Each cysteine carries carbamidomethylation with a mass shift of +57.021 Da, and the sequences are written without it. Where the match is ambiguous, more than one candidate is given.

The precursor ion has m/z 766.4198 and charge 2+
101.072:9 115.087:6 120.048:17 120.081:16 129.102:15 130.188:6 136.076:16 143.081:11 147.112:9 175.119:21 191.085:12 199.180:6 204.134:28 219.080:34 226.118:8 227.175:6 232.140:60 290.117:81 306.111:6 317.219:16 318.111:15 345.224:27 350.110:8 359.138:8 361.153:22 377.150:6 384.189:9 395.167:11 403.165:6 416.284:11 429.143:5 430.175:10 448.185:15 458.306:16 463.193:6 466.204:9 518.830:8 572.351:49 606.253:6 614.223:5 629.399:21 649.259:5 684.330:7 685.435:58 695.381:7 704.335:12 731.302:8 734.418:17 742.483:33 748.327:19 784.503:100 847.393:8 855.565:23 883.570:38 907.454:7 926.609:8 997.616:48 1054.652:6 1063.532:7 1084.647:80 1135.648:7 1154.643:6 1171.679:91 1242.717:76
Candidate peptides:
#1 AAM(+15.99)ASSNVVINLIGR: 0.99
Modified residues: oxidation on M3
Theoretical neutral mass: 1530.8188 Da
Mass error: +4.1 ppm
Share of listed intensity explained: 73%
Annotated peaks: {"a(2)": 115.087, "b(2)": 143.081, "y(1)": 175.119, "internal AM(+15.99)-CO": 191.085, "internal LI-CO": 199.180, "internal AM(+15.99)": 219.080, "b(3)-CH4SO": 226.118, "internal LI": 227.175, "y(2)": 232.140, "b(3)": 290.117, "internal M(+15.99)AS": 306.111, "y(3)": 345.224, "b(4)": 361.153, "internal AM(+15.99)AS": 377.150, "b(5)-CH4SO": 384.189, "b(5)-H2O": 430.175, "b(5)": 448.185, "y(4)": 458.306, "y(5)": 572.351, "b(7)": 649.259, "b(8)-CH4SO": 684.330, "y(6)": 685.435, "y(13)²⁺": 695.381, "b(8)-NH3": 731.302, "parent-CH4SO²⁺": 734.418, "b(8)": 748.327, "y(7)": 784.503, "b(9)": 847.393, "y(8)": 883.570, "y(9)": 997.616, "y(10)": 1084.647, "y(11)-NH3": 1154.643, "y(11)": 1171.679, "y(12)": 1242.717}

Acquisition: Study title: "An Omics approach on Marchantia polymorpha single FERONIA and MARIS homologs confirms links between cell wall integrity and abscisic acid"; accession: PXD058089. Taxonomy: Marchantia polymorpha. The digestion used trypsin. Mass spectrometer: Q Exactive Plus. Fragmentation method: HCD.